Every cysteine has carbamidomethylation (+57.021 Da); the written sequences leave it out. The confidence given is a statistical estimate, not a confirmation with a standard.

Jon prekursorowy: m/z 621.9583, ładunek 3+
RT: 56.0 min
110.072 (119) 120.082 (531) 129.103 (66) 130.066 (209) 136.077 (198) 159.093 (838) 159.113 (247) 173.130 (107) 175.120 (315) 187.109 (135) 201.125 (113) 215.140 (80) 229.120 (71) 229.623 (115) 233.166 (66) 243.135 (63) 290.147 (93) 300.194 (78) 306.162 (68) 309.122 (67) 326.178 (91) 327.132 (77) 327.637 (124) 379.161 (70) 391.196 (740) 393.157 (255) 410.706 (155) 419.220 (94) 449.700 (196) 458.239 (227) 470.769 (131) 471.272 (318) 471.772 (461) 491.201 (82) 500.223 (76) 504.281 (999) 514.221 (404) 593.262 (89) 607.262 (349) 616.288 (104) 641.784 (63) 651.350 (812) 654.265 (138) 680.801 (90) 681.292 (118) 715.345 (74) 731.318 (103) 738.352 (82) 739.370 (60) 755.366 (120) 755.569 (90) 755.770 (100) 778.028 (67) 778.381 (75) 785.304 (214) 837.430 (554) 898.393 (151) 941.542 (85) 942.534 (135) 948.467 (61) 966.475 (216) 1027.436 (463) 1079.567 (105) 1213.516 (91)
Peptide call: THDHYMLEWFLTDR (confidence 99%)
Modified residues: none | Monoisotopic mass: 1862.8410 Da | Precursor error: +6.5 ppm | Bond coverage: 10 of 13 | Protein: Basal cell adhesion molecule (BCAM, P50895) | Protein's organism: Homo sapiens | Measured neutral mass: 1862.853 Da
Peak annotations:
- y1, 175.120
- y2, 290.147
- y3, 391.196
- y4, 504.281
- y5, 651.350
- y5 2+, 326.178
- y6, 837.430
- y6 2+, 419.220
- y7, 966.475
- y8, 1079.567
- b4, 491.201
- b5, 654.265
- b5 2+, 327.637
- b6, 785.304
- b6 2+, 393.157
- b7, 898.393
- b7 2+, 449.700
- b8, 1027.436
- b8 2+, 514.221
- b9, 1213.516
- b9 2+, 607.262
- b10 2+, 680.801
- y6-NH3 2+, 410.706
- y7-H2O, 948.467
- precursor-NH3 3+, 616.288
- internal LT, 215.140
- internal LE, 243.135
- immonium H, 110.072
- immonium F, 120.082
- immonium Y, 136.077
- immonium W, 159.093

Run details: Sample: Homo sapiens. Fragmentation = HCD.